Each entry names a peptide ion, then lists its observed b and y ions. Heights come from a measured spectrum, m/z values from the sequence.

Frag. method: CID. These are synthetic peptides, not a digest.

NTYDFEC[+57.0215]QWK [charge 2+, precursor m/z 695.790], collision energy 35
216.0979 : 12% "b2"
333.1921 : 11% "y2"
379.1612 : 12% "b3"
449.1998 : 2% "y6^2"
461.2507 : 11% "y3"
494.1881 : 12% "b4"
588.2449 : 30% "y8^2"
621.2814 : 35% "y4"
638.7688 : 16% "y9^2"
641.2566 : 12% "b5"
750.3239 : 32% "y5"
770.2991 : 12% "b6"
897.3923 : 44% "y6"
930.3298 : 7% "b7"
1012.4193 : 82% "y7"
1058.3884 : 11% "b8"
1175.4827 : 100% "y8"
1244.4677 : 26% "b9"

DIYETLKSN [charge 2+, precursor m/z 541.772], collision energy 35
220.0928 : 33% "y2"
229.1183 : 38% "b2"
281.6634 : 7% "y5^2"
346.1847 : 2% "y6^2"
348.1878 : 48% "y3"
392.1816 : 31% "b3"
427.7163 : 76% "y7^2"
461.2718 : 43% "y4"
475.7451 : 17% "b8^2"
484.2584 : 14% "y8^2"
521.2242 : 100% "b4"
562.3195 : 69% "y5"
622.2719 : 29% "b5"
691.3621 : 50% "y6"
735.3560 : 60% "b6"
854.4254 : 95% "y7"
863.4509 : 17% "b7"
950.4829 : 17% "b8"

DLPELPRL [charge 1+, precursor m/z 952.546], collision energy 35
385.2558 : 2% "y3"
498.3398 : 13% "y4"
724.4352 : 12% "y6"
821.4516 : 4% "b7"
837.5193 : 100% "y7"

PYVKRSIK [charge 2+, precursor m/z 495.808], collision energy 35
147.1128 : 8% "y1"
261.1234 : 85% "b2"
347.2289 : 15% "y3"
360.1918 : 38% "b3"
365.7503 : 15% "y6^2"
422.7556 : 38% "b7^2"
447.2820 : 46% "y7^2"
488.2867 : 38% "b4"
503.3300 : 15% "y4"
631.4250 : 62% "y5"
730.4934 : 100% "y6"
731.4199 : 31% "b6"
844.5040 : 46% "b7"
893.5567 : 15% "y7"